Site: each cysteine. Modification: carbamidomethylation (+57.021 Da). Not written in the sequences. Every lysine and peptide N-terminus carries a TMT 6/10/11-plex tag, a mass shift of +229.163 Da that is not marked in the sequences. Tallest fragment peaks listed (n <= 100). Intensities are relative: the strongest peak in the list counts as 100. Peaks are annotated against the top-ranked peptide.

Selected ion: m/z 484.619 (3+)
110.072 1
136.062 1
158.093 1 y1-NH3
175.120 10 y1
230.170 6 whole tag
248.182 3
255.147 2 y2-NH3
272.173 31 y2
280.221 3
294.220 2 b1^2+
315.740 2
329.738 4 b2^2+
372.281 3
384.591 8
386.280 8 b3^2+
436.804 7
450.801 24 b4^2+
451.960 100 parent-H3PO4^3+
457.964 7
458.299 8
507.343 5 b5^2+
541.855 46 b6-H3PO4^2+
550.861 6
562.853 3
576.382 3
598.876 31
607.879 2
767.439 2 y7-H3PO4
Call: KALEIS(+79.97)PR 0.99
Bond coverage: 7 of 7
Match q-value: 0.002
Species: Homo sapiens
Order not fixed by the main ion series: none

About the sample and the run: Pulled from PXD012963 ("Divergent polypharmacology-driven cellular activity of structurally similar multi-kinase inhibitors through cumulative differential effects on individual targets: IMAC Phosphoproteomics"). Taxon: Homo sapiens. The sample: strain: NCI-H1155; material: cells; health: lung cancer cell line; dose: 1 µM; time: 3 h; extract: IMAC phosphopeptide enrichment; tmt channels: DMSO vehicle, foretinib, cabozantinib (duplicates each). The enzyme used for digestion was trypsin. Instrument | Q Exactive.